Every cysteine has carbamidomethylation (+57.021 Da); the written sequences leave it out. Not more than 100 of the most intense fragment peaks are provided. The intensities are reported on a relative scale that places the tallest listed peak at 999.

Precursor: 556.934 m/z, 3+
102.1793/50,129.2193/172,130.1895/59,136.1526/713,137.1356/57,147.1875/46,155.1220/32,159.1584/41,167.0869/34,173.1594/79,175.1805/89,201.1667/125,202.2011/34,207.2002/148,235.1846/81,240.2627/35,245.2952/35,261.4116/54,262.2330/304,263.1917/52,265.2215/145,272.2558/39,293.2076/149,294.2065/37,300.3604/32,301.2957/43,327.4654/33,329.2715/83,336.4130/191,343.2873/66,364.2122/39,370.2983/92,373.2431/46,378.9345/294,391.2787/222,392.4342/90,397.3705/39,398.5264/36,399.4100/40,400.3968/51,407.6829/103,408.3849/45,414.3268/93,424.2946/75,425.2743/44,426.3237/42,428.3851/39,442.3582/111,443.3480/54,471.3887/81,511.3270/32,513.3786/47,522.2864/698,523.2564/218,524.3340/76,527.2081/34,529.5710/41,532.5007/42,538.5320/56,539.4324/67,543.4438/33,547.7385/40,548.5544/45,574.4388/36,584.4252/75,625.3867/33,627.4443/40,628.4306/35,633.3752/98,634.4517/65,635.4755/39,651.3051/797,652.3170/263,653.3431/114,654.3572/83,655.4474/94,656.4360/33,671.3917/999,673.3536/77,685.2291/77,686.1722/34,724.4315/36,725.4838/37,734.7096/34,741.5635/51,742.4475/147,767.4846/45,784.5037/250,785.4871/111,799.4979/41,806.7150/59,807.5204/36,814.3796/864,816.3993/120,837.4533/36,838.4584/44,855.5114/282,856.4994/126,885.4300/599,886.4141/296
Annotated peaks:
* 837.4533 = b8-18
Assignment: AEKINDIAYEMESR [about even]
Measured neutral mass: 1667.780 Da

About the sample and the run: Recorded for this sample: run type: standard. Dissociation method: HCD. These are synthetic peptides, not a digest.